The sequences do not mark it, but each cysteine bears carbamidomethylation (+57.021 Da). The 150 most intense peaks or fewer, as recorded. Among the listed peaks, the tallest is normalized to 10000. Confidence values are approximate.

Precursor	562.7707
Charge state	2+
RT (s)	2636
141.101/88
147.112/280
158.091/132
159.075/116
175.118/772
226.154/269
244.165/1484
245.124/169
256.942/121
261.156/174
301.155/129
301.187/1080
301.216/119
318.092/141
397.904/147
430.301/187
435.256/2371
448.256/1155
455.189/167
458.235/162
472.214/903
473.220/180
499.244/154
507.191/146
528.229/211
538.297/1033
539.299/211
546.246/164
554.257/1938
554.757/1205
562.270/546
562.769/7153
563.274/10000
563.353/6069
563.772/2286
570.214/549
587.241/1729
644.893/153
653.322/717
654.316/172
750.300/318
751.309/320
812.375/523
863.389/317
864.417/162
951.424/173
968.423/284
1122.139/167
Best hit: READDYISR
Certainty: 99%
Modified residues: none; Calculated mass: 1123.5258 Da; Cleavages seen: 6 of 8; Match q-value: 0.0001; From protein: Pseudouridylate synthase (B9G79_09250, A0A1Z3N8H0); Order not fixed by the main ion series: E2-D4
Assignments: y1-NH3 = 158.091 | y1 = 175.118 | y2-NH3 = 245.124 | b4-NH3 = 455.189 | b4 = 472.214 | b4+i = 473.220 | y4 = 538.297 | y4+i = 539.299 | prec-NH3(2+) = 554.257 | prec-NH3(2+)+i = 554.757 | prec(2+) = 562.769 | prec(2+)+i = 563.274 | prec(2+)+2i = 563.772 | b5-NH3 = 570.214 | b5 = 587.241 | y5 = 653.322 | b6 = 750.300 | b7 = 863.389 | y8 = 968.423

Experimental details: Recorded for this sample: organism: Bdellovibrio bacteriovorus; material: cells; extract: whole cell extract; method: Q Exactive, HCD, 120 min gradient. Protein cleavage by trypsin. MS/MS fragmentation: HCD.